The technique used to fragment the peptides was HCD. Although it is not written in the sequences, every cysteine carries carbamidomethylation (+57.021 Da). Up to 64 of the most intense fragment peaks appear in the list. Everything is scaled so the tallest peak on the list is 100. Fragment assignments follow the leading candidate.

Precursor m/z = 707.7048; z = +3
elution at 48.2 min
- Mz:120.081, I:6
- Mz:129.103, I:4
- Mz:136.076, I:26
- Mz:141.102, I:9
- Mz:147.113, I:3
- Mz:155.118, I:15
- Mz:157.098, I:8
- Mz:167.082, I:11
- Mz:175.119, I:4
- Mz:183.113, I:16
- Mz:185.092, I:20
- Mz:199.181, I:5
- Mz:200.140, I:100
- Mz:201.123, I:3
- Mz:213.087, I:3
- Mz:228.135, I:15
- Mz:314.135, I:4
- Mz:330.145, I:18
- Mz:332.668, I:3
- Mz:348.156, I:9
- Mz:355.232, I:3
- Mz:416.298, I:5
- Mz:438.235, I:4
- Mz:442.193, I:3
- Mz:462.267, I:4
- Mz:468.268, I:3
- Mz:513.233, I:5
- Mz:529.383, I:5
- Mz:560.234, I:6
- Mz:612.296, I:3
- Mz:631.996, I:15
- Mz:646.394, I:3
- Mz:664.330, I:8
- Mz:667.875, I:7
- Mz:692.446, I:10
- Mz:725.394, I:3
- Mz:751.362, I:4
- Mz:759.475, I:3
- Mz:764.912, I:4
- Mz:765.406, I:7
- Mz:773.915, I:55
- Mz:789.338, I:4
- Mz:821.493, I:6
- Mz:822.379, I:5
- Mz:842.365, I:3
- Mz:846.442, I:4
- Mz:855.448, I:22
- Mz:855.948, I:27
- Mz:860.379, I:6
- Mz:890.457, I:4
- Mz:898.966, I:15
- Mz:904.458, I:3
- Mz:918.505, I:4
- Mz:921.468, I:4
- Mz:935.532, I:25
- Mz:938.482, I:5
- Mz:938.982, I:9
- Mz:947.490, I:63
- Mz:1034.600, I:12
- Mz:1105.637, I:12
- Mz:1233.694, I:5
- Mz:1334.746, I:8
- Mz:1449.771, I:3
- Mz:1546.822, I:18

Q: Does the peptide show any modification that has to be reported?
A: No, there is none to report.

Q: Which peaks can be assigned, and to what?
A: 136.076 is imm Y, 157.098 is internal-PS-CO, 167.082 is internal-PS-H2O, 185.092 is internal-PS, 200.140 is a_2, 213.087 is internal-PD, 228.135 is b_2, 314.135 is internal-PDT, 330.145 is internal-PSY-H2O, 348.156 is internal-PSY, 416.298 is y_3, 442.193 is internal-PDTQ, 468.268 is y_7^2, 513.233 is internal-PDTQA, 529.383 is y_4, 560.234 is internal-PSYPD, 612.296 is internal-PDTQAV, 631.996 is y_16^3, 667.875 is y_11^2, 692.446 is y_5, 725.394 is y_12^2, 764.912 is y_13-H2O^2, 765.406 is y_13-NH3^2, 773.915 is y_13^2, 821.493 is y_6, 846.442 is y_14-H2O^2, 855.448 is y_14^2, 855.948 is y_14^2 iso1, 890.457 is y_15-NH3^2, 898.966 is y_15^2, 918.505 is y_7-NH3, 935.532 is y_7, 938.482 is y_16-H2O^2, 938.982 is y_16-NH3^2, 947.490 is y_16^2, 1034.600 is y_8, 1105.637 is y_9, 1233.694 is y_10, 1334.746 is y_11, 1449.771 is y_12, 1546.822 is y_13

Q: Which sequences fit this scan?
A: NIPSYPDTQAVNEYLRKL
Confidence: high